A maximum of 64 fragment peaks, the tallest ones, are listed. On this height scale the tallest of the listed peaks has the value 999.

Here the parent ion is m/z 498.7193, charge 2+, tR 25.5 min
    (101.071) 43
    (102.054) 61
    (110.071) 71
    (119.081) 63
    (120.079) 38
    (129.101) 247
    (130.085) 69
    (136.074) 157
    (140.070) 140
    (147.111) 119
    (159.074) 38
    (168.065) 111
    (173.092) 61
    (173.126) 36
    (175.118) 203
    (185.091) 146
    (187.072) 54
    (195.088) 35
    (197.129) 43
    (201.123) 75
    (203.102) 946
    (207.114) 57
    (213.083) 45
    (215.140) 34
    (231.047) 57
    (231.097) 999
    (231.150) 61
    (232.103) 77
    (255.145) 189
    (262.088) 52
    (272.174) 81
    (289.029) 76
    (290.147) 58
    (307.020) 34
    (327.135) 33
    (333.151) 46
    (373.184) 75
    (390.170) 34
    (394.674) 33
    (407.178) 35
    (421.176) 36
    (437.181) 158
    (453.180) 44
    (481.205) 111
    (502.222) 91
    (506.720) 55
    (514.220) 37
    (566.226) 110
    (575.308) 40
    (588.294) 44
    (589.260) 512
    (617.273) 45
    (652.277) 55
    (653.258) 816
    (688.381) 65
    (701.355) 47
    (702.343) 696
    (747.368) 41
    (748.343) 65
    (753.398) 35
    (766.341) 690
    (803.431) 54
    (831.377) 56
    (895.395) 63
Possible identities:
1) TEISEM(ox)N(deam)R	confident, 99%
Molecular formula: C38H65N11O18S
Calculated mass: 995.4230 Da
Precursor error: +1.1 ppm
Share of listed intensity explained: 65%
From protein: Keratin, type II cytoskeletal 8 (KRT8, P05787)
Neutral mass: 995.424 Da
Stretches of unproven order: none
Peak labels: 231.097 -> b2, 203.102 -> a2, 653.258 -> y5, 702.343 -> y6-CH4SO, 766.341 -> y6, 589.260 -> y5-CH4SO, 175.118 -> y1, 437.181 -> y3, 566.226 -> y4, 232.103 -> b2 13C, 201.123 -> internal-IS, 373.184 -> y3-CH4SO, 748.343 -> y6-H2O, 895.395 -> y7, 102.054 -> immonium E, 290.147 -> y2, 213.083 -> b2-H2O, 327.135 -> y5(2+)

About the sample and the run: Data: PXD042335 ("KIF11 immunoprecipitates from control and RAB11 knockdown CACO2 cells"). Biological source: Homo sapiens. Sample conditions: strain: Caco2; material: cell lysate immunoprecipitate. Digestion enzyme: trypsin. Spectra from Q Exactive HF, fragmentation method HCD.